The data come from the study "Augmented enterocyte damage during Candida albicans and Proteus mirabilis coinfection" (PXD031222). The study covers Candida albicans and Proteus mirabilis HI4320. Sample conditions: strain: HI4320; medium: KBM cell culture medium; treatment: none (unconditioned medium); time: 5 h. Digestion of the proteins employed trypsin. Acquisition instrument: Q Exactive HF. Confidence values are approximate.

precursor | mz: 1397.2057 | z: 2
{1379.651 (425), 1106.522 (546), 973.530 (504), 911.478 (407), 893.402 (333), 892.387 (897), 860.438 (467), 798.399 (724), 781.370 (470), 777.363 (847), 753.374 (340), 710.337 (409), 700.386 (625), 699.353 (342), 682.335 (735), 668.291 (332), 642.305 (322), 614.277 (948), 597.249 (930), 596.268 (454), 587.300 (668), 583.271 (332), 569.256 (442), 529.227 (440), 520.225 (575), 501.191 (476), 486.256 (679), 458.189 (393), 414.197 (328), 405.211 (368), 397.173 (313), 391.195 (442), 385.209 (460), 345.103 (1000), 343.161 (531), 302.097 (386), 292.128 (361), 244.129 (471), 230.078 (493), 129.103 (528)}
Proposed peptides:
#1 LGVDNDIALLNYLSSVTIDKEIN[Deamidated]GES (prob. 85%)
Molecular formula: C121H197N29O46 | Monoisotopic mass: 2792.3968 Da | Error: +0.0 ppm | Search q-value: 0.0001 | Protein: Transcriptional regulatory protein RcsB (rcsB, B4EZ27) | Protein's organism: Proteus mirabilis
Annotation: 345.103 = int(DND); 614.277 = b(6); 597.249 = b(6)-NH3; 892.387 = y(8); 777.363 = y(7); 798.399 = b(8); 486.256 = int(IDKE); 520.225 = y(5); 1106.522 = y(10); 343.161 = int(NDI); 781.370 = b(8)-NH3; 385.209 = b(4); 596.268 = b(6)-H2O; 391.195 = int(LNY); 1379.651 = y(13); 710.337 = b(7)-NH3; 911.478 = b(9); 458.189 = int(DNDI); 302.097 = int(N[Deamidated]GE); 414.197 = int(NDIA)